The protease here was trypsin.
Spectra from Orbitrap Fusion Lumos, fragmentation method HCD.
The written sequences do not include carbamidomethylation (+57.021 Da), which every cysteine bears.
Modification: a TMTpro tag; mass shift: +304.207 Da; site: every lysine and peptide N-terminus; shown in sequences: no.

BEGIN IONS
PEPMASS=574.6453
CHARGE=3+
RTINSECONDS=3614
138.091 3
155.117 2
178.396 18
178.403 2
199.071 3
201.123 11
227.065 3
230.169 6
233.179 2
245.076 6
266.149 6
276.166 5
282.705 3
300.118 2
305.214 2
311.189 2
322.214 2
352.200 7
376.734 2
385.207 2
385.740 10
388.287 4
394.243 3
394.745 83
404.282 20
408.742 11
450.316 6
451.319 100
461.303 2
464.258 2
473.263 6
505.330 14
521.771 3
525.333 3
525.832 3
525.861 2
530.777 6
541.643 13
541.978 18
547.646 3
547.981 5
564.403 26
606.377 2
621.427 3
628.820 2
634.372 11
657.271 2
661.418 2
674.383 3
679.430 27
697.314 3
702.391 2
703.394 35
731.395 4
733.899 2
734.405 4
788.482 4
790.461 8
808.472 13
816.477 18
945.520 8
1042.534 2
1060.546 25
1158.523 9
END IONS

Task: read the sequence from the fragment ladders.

The uncharged mass of the precursor at m/z 574.6453 (3+) is 1720.914 Da.

y-ion ladder, read starting at the C-terminus, from H2O plus a proton (19.018):
y1 451.319: +432.301 = K(+304.21)
y2 564.403: +113.084 = L/I
y3 679.430: +115.027 = D
y4 808.472: +129.042 = E
Spacing between the final y ion and MH+: 913.45 = a gap (residues unknown)

b series, read from the N-terminus, beginning at a proton (1.007):
b1 404.282: +403.275 = V with the terminal +304.21
b2 505.330: +101.048 = T
b3 634.372: +129.042 = E
b ion 1158.523: +524.151 = a gap (residues unknown)
Gap from the last b ion to MH+ - H2O: 545.39 = possibly K(+304.21) + L/I (order not shown)

Across the two ladders, b 634.372 to the complement of y 808.472: 280.08 = a gap (residues unknown)

Together the steps give VTE(280.08 Da)EDLK, with each open stretch written as its mass. Read L as L or I.

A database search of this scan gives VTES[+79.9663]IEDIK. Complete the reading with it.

- S[+79.9663]I: calculated 280.082, observed 280.08
Its calculated mass is 1720.915 Da, and the precursor gives 1720.914.

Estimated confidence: 0.99
Fragment assignments: y1 451.319; b4-H3PO4 703.394; y3 679.430; y2 564.403; b7-H3PO4 1060.546; b1 404.282; b5-H3PO4 816.477; b2 505.330; y4 808.472; b3 634.372; b7 1158.523; y4-H2O 790.461; b6-H3PO4 945.520; int(ED) 245.076; y2 2+ 282.705; int(ED-H2O) 227.065; whole tag 305.214; y3-H2O 661.418; a3 606.377